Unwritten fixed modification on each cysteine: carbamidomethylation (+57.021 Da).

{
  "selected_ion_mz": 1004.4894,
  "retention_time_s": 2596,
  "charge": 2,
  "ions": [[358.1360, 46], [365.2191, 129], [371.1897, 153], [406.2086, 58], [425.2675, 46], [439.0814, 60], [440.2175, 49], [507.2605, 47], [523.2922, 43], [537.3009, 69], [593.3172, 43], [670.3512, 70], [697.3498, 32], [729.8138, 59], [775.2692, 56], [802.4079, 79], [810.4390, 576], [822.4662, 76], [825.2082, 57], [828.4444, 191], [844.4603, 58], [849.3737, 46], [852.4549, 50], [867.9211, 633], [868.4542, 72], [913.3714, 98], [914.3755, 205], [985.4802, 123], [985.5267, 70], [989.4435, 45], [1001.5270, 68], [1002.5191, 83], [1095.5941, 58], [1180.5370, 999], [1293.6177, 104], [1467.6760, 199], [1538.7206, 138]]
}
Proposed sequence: SSVPVASSLPGIGM[Oxidation]DSM[Oxidation]AAAK 90%
Error: -0.5 ppm; Share of listed intensity explained: 66%; Cleavages seen: 8 of 20; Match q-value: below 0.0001; Measured neutral mass: 2006.964 Da; Order not shown by the fragments: S1-V3, P10-I12, G13-S16, M17-K21
Fragment ions:
507.2605: y5
913.3714: y9
1180.5370: y12
1293.6177: y13
1467.6760: y15
1538.7206: y16
867.9211: y18²⁺
371.1897: b4
828.4444: b9
1095.5941: b12
849.3737: y9-CH4SO
523.2922: b6-H2O
697.3498: b8-H2O
810.4390: b9-H2O

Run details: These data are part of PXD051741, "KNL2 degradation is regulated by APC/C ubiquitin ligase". The origin of the sample is Arabidopsis thaliana. Digestion: trypsin. Instrument: maXis.